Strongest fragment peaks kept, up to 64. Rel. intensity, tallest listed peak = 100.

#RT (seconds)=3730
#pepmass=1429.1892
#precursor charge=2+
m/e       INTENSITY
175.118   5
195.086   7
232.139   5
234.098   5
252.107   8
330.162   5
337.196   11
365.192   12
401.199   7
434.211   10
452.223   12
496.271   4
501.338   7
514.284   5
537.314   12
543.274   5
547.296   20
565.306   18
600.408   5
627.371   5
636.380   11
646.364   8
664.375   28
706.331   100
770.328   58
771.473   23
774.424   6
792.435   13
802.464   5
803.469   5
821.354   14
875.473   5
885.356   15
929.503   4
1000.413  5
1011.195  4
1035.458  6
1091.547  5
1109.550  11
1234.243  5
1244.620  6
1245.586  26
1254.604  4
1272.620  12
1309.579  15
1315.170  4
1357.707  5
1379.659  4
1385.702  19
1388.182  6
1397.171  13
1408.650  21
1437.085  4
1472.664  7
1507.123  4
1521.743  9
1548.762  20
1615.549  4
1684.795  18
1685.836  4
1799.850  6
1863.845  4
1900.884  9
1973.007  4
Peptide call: HGGLSLVQTTDYIYPIVDDPYMM[Oxidation]GR, probability 0.50; HGGLSLVQTTDYIYPIVDDPYM[Oxidation]MGR, probability 0.50
Taxon: Homo sapiens
Peak annotations (top candidate): 175.118 = y1+; 195.086 = b2+; 232.139 = y2+; 234.098 = b3-H2O+; 252.107 = b3+; 337.196 = a4+; 365.192 = b4+; 434.211 = b5-H2O+; 452.223 = b5+; 537.314 = a6+; 547.296 = b6-H2O+; 565.306 = b6+; 636.380 = a7+; 646.364 = b7-H2O+; 664.375 = b7+; 706.331 = y6-CH4SO+; 770.328 = y6+; 774.424 = b8-H2O+; 792.435 = b8+; 821.354 = y7-CH4SO+; 875.473 = b9-H2O+; 885.356 = y7+; 1035.458 = y9-CH4SO+; 1091.547 = b11-H2O+; 1109.550 = b11+; 1244.620 = a12+; 1245.586 = y11-CH4SO+; 1254.604 = b12-H2O+; 1272.620 = b12+; 1309.579 = y11+; 1357.707 = a13+; 1385.702 = b13+; 1397.171 = p-CH4SO++; 1408.650 = y12-CH4SO+; 1472.664 = y12+; 1521.743 = y13-CH4SO+; 1548.762 = b14+; 1684.795 = y14-CH4SO+; 1863.845 = y15+; 1973.007 = b18+

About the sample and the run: Taxonomy: Homo sapiens. Proteolysis was carried out with trypsin. MS2 fragmentation method: HCD.